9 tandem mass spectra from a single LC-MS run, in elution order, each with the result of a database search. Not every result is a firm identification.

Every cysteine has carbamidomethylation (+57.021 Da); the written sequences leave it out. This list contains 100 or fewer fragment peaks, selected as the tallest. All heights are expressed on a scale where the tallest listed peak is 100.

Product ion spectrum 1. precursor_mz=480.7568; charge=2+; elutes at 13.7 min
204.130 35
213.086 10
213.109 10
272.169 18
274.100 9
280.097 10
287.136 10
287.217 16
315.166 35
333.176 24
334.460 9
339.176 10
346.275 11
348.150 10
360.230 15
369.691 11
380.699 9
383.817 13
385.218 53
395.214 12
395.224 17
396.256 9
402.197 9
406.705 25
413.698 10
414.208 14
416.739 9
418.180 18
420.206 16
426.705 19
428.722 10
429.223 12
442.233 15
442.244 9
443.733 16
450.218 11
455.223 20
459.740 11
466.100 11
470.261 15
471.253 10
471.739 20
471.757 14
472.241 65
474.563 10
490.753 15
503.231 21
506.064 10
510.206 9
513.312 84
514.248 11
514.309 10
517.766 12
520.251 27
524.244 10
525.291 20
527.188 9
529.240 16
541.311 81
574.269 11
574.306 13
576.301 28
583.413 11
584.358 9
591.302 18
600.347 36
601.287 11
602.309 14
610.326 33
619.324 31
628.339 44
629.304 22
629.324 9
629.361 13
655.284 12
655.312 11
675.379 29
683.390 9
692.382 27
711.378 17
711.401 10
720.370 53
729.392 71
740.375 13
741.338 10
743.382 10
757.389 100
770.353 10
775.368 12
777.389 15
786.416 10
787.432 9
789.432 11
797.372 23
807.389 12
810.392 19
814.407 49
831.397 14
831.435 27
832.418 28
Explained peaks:
757.389: b7
513.312: a5
541.311: b5
729.392: a7
472.241: prec-NH3++
385.218: b3
814.407: b8
628.339: b6
600.347: a6
315.166: y3-H2O
204.130: y2
610.326: b6-H2O
576.301: y6
333.176: y3
797.372: b8-NH3
420.206: y4
471.757: prec-H2O++
213.109: b4-NH3++
402.197: y4-H2O
442.244: b4
Possible peptides:
  RIDGVSEGK (0.99)
Modifications: none; Matched intensity: 42%; Protein match: Bifunctional 3'-5' exonuclease/ATP-dependent helicase WRN (WRN, Q14191)

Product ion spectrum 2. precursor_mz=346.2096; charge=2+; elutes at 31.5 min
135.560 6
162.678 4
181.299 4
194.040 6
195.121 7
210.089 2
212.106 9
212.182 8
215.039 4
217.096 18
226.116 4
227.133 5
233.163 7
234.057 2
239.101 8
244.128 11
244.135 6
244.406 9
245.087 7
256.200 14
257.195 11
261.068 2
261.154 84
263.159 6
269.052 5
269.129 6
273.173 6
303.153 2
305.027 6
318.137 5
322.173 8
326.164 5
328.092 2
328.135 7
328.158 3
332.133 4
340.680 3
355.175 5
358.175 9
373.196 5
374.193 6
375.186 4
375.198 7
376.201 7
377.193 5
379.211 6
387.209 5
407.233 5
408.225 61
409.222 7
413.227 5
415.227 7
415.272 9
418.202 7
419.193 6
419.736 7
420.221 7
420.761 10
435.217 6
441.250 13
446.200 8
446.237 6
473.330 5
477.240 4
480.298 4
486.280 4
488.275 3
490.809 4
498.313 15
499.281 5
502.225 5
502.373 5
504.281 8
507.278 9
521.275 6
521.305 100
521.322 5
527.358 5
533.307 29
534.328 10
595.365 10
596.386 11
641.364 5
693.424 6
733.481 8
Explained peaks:
261.154: y3
244.128: y3-NH3
257.195: b2
435.217: y5
488.275: b5
Possible peptides:
  KKSSGGK (0.60)
  anything else (0.40)

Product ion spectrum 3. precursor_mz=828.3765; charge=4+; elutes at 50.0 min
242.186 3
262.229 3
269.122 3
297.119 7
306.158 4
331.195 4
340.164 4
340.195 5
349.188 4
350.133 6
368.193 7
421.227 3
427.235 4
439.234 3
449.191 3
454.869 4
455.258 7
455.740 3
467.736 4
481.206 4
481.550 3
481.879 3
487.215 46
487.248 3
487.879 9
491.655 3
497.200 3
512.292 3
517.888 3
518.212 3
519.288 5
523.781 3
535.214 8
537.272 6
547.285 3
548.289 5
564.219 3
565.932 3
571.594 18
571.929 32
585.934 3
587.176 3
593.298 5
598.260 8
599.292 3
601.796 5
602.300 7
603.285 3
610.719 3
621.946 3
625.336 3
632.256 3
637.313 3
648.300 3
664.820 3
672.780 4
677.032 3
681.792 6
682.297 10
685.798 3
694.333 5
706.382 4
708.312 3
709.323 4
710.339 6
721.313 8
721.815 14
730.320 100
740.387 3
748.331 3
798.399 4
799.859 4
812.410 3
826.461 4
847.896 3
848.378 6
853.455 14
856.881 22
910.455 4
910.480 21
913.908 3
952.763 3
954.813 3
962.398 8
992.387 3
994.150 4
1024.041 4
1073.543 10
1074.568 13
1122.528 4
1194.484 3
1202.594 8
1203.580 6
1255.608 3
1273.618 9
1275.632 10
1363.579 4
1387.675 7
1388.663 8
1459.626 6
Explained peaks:
910.480: b11
853.455: b10
1073.543: b12
1273.618: b14
535.214: y10-NH3++
1202.594: b13
1387.675: b15
455.258: b4
913.908: y18++
740.387: b9
512.292: b5
1255.608: b14-H2O
421.227: y3
Possible peptides:
  FPPLGGGGGIGYEANPGVPPATMSGSMMGSDM(+15.99)VR (0.55)
  FPPLGGGGGIGYEANPGVPPATMSGSM(+15.99)MGSDMVR (0.10)
  FPPLGGGGGIGYEANPGVPPATMSGSMM(+15.99)GSDMVR (0.10)
  FPPLGGGGGIGYEANPGVPPATM(+15.99)SGSMMGSDMVR (0.10)
  anything else (0.15)
Protein match: Isoform Short of Splicing factor, proline- and glutamine-rich (SFPQ, P23246-2)

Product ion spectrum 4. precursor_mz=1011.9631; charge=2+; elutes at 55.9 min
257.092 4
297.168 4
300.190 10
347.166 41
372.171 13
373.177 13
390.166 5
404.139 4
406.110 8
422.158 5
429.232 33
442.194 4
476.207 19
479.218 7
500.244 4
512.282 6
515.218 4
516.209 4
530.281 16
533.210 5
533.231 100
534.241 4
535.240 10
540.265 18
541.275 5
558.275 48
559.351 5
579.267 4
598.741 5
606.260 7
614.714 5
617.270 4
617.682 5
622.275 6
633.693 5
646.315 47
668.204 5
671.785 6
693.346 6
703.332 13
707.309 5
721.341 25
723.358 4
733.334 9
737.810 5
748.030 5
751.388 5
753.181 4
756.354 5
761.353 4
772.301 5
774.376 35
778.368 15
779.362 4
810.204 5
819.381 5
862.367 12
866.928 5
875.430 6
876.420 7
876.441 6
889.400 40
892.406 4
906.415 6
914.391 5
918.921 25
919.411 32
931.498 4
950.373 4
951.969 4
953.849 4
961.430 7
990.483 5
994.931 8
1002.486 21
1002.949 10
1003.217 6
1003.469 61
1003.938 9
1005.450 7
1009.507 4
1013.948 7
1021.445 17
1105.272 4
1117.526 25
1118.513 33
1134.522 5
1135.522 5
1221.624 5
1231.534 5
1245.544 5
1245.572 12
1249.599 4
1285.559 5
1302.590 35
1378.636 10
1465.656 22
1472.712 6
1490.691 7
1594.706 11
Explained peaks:
533.231: y5
1003.469: prec-NH3++
558.275: b5
646.315: y6
347.166: y3
889.400: y8
774.376: y7
1302.590: y12
429.232: b4
918.921: y16++
1117.526: y10
721.341: b6
1465.656: y13
1002.486: y9
476.207: y4
540.265: b5-H2O
1021.445: b9
530.281: a5
778.368: b7
703.332: b6-H2O
862.367: y15++
1245.572: y11
1594.706: y14
535.240: int(LEEY)
1002.949: prec-H2O++
300.190: b3
733.334: y13++
1490.691: b13
906.415: b8
693.346: a6
1472.712: b13-H2O
756.354: y7-H2O
1231.534: b11-H2O
422.158: int(EEY)
1134.522: b10
1135.522: b10 isotope
1285.559: y12-NH3
515.218: y5-H2O
516.209: y5-NH3
Possible peptides:
  SVLEEYGQDLDQLGEGDR (0.99)
Modifications: none; Matched intensity: 67%; Protein match: Neuralized-like protein 4 (NEURL4, Q96JN8)

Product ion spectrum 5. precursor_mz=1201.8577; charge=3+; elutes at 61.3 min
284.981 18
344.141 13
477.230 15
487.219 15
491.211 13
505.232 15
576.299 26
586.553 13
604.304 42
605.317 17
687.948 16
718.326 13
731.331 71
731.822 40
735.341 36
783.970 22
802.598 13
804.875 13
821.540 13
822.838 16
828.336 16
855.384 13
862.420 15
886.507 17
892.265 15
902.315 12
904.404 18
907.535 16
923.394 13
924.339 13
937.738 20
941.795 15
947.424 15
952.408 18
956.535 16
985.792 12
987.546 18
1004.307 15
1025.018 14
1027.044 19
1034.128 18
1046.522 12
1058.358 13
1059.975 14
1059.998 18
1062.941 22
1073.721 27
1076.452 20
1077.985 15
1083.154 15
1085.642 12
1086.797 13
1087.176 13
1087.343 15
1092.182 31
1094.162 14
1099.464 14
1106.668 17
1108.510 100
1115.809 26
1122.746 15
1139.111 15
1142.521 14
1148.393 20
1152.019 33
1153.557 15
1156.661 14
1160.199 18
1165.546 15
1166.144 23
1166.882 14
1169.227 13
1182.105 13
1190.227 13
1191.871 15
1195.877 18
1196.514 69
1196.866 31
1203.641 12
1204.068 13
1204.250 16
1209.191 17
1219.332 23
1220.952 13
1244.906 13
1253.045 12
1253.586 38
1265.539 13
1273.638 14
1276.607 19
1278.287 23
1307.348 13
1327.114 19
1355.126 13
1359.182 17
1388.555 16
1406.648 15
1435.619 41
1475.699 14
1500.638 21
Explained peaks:
1108.510: y20++
731.331: y13++
604.304: b5
735.341: b6
1152.019: y21++
1500.638: y27++
952.408: b8
1195.877: prec-H2O+++
1388.555: b12
487.219: b4-H2O
947.424: y17++
505.232: b4
1059.975: y19++
1099.464: b9
855.384: y15++
804.875: y14++
1253.045: y23++
Possible peptides:
  IFDEVMGCFSDSPPQSPTFPEAGHTSLYDEDK (0.90)
Modifications: only the fixed ones; Matched intensity: 24%; Protein match: Acetyl-CoA carboxylase 1 (ACACA, Q13085)

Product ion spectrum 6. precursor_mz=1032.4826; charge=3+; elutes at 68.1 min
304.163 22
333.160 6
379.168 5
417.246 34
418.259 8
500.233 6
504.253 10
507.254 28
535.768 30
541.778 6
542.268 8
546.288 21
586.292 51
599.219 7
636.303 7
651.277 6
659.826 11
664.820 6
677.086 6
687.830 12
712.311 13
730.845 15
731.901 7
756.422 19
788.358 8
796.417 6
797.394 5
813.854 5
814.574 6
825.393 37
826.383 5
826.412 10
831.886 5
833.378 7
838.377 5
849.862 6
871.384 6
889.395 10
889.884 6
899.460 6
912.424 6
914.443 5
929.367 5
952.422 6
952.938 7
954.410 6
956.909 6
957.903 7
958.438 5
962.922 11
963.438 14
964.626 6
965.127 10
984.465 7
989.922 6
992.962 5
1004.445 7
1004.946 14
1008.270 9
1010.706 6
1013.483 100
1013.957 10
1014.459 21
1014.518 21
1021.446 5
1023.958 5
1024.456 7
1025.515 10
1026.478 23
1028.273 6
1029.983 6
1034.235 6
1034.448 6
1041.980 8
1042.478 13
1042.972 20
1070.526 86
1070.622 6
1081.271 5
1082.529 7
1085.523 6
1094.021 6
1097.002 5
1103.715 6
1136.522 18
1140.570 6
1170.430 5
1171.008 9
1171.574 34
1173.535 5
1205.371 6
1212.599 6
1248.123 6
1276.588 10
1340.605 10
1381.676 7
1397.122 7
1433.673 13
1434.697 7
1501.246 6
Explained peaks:
1070.526: y9
586.292: y10++
825.393: b7
1171.574: y10
417.246: y3
535.768: y9++
507.254: y8++
1026.478: prec-H2O+++
304.163: y2
546.288: y4
1042.972: b19++ 2nd isotope
756.422: y6
730.845: b13++
1004.946: b18-NH3++
712.311: b6
1042.478: b19++ isotope
1433.673: y12
659.826: y11++
962.922: b17++
1025.515: b9
504.253: b9-H2O++
889.395: b16++
1041.980: b19++
1004.445: b18-H2O++
599.219: b5
1082.529: b10
912.424: b8
954.410: b17-NH3++
831.886: b15++
797.394: a7
Possible peptides:
  HCTEALLSLGQYSMADFTGPCPLEIER (0.99)
Modifications: only the fixed ones; Matched intensity: 49%; Protein match: Probable helicase with zinc finger domain (HELZ, P42694)

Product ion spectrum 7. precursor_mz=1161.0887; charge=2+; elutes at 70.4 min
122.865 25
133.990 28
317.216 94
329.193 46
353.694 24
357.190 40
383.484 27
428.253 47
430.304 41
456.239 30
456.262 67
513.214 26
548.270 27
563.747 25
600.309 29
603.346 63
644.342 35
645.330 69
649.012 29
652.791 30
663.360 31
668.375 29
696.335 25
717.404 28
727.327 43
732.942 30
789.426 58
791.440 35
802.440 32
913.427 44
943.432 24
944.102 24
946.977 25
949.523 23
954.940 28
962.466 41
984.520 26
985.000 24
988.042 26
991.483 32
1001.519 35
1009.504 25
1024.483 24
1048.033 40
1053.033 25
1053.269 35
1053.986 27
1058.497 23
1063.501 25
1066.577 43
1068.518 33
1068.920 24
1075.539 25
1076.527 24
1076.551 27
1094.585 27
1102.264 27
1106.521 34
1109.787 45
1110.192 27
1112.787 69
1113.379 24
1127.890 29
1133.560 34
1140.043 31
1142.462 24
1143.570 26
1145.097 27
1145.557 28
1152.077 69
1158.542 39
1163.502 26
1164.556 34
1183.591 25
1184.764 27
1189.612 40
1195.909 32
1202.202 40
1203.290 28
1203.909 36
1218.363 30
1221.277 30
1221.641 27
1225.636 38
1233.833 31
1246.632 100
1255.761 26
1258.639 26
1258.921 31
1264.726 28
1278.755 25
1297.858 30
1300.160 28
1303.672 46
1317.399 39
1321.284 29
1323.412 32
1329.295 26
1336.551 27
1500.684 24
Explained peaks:
1246.632: b11
317.216: y3
1152.077: prec-H2O++
645.330: b6-NH3
428.253: b4
1303.672: y11
430.304: y4
962.466: y8
644.342: b6-H2O
1133.560: b10
802.440: y7
1076.551: y9 isotope
1075.539: y9
Possible peptides:
  LNLSSFNELDILCNEEILGK (0.90)
Modifications: only the fixed ones; Matched intensity: 19%; Protein match: Polycomb group RING finger protein 3 (PCGF3, Q3KNV8)

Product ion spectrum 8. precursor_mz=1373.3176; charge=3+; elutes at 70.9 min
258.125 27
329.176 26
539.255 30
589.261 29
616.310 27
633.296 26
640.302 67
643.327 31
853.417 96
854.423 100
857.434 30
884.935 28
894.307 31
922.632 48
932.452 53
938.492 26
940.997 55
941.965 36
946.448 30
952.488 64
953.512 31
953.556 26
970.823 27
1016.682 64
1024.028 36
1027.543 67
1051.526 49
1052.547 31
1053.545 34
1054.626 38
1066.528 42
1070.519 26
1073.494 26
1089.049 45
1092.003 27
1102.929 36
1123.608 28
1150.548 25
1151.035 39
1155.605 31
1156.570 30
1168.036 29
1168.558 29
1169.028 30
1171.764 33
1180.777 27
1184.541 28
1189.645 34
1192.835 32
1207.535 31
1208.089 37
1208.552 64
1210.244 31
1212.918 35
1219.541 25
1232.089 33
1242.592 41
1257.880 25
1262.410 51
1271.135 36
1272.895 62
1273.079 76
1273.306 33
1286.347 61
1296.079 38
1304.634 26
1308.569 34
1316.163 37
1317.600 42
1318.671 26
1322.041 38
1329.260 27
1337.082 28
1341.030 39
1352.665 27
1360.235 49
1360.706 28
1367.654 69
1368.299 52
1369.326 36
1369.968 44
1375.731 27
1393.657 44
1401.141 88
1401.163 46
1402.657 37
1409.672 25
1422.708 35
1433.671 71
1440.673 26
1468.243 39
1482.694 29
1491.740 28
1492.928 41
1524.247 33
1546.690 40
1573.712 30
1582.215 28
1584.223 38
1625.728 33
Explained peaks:
854.423: y7 isotope
853.417: y7
1367.654: prec-NH3+++
640.302: y5
1027.543: b9
952.488: y8
941.965: y17++
1422.708: y13-NH3
1155.605: b10
1207.535: y21++
539.255: y4
1352.665: y12
938.492: b8-H2O
1070.519: y19++
1318.671: b11
1150.548: y20++
Possible peptides:
  WEVLDSLLAQYGTVENCEQVNTESETAVVNVTYSNR (0.90)
Modifications: only the fixed ones; Matched intensity: 19%; Protein match: Insulin-like growth factor 2 mRNA-binding protein 1 (IGF2BP1, Q9NZI8)

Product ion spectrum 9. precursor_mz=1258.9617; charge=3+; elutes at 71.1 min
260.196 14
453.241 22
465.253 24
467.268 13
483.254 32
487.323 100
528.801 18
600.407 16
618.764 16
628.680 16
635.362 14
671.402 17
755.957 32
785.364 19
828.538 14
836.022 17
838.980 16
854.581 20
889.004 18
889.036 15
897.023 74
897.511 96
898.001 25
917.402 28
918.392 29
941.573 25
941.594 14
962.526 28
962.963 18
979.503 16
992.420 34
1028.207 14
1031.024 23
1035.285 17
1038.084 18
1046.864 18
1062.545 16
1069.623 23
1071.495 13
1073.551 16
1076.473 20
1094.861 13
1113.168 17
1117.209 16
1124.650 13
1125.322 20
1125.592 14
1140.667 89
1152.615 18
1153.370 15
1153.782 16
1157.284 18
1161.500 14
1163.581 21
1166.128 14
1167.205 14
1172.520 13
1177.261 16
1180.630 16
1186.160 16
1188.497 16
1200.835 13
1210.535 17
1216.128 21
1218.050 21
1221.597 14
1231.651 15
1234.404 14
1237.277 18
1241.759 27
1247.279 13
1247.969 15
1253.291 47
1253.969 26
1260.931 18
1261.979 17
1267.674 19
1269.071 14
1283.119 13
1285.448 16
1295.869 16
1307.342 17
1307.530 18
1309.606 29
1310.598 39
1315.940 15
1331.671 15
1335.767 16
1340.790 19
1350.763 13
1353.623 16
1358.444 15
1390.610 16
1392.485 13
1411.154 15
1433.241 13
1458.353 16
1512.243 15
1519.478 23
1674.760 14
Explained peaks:
487.323: y4
1140.667: y10
897.023: y17++
1253.291: prec-NH3+++
483.254: b5
755.957: y14++
962.526: y18++
941.573: y8
465.253: b5-H2O
1069.623: y9
453.241: int(PANGL)
1340.790: y12
600.407: y5
260.196: y2
1071.495: b11
Possible peptides:
  APISNPGM(+15.99)SEAGNFGGNSFMPANGLTVAQNQVLNLIK (0.50)
  APISNPGMSEAGNFGGNSFM(+15.99)PANGLTVAQNQVLNLIK (0.40)
Protein match: Replication protein A 32 kDa subunit (RPA2, P15927)

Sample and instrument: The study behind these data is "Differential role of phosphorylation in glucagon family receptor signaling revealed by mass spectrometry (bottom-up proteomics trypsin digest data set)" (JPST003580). Sample organism: Homo sapiens. Sample conditions: strain: FreeStyle 293-F; material: cells; treatment: biotinylated GCGR antagonist; dose: 1 µM; time: 10 min. For digestion, trypsin was used.